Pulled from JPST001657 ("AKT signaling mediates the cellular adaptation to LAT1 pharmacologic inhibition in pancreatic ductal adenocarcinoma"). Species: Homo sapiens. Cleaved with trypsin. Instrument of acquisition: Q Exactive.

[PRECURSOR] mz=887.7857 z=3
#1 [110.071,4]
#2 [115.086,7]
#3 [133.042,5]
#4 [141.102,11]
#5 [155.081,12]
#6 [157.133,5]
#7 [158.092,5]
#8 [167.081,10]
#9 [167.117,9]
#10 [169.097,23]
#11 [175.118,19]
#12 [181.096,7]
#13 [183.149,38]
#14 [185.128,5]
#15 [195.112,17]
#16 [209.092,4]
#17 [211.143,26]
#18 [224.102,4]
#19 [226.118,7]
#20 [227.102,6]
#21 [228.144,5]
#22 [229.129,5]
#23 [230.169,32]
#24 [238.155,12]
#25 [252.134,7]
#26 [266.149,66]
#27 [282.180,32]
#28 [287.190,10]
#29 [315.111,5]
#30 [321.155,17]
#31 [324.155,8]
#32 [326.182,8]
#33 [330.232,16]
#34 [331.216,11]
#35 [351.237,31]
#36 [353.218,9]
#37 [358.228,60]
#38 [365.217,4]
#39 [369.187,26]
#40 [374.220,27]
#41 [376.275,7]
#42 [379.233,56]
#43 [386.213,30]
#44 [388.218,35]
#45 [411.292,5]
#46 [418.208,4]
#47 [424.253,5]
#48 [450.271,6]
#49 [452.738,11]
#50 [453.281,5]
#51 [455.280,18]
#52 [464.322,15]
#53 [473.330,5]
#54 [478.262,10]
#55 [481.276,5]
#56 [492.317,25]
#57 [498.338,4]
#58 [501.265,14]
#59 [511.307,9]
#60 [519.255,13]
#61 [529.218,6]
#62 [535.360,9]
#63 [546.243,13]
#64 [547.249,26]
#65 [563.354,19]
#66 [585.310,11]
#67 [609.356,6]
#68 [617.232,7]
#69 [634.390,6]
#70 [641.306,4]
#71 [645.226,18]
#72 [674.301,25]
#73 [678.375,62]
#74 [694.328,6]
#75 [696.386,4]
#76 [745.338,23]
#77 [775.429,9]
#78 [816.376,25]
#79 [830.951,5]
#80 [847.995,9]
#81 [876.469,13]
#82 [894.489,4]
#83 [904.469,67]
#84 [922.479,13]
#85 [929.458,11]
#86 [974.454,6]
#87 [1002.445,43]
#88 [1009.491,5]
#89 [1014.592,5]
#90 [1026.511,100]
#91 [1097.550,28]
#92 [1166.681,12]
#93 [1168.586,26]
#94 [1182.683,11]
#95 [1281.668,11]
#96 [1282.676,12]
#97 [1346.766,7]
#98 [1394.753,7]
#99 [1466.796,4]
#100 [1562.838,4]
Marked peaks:
imm(C(cam))	133.042
internal AP-CO	141.102
internal PG	155.081
internal AL-CO	157.133
y1-NH3	158.092
internal PP-CO	167.117
internal AP	169.097
y1	175.118
internal PL-CO	183.149
internal AL	185.128
internal PP	195.112
internal PE-H2O	209.092
internal PL	211.143
internal PE	227.102
tag ion	230.169
internal PPG	252.134
internal APP	266.149
internal PAL	282.180
b1	287.190
internal C[+57.0215]PG	315.111
internal PEP	324.155
a2	330.232
internal LAAP	353.218
b2	358.228
y4-NH3	369.187
internal PPAL	379.233
y4	386.213
b3	455.280
internal PLAAGA	481.276
internal PPALL	492.317
y5-NH3	529.218
y5	546.243
internal PPALLA	563.354
b5	609.356
internal PPGS[+79.9663]PE	645.226
y7	674.301
b6-H3PO4	678.375
y8	745.338
b7-H3PO4	775.429
y9	816.376
b8-H3PO4	904.469
y10	929.458
a8	974.454
b8	1002.445
y11-NH3	1009.491
y11	1026.511
y12	1097.550
y13	1168.586
y14	1281.668
y14 iso1	1282.676
y15	1394.753
y17	1562.838
Top candidate: [+229.1629]-GAPPGS[+79.9663]PEPPALLAAPLAAGAC[+57.0215]PGGR
P(correct): 0.99
PTMs: a TMT 6/10/11-plex tag on the N-terminus, phosphorylation on S6 and carbamidomethylation on C22
Precursor error: +0.2 ppm
Matched intensity: 71%
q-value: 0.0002
Stretches of unproven order: P4-G5, S6-E8, P10-A11, G20-A21, P23-G25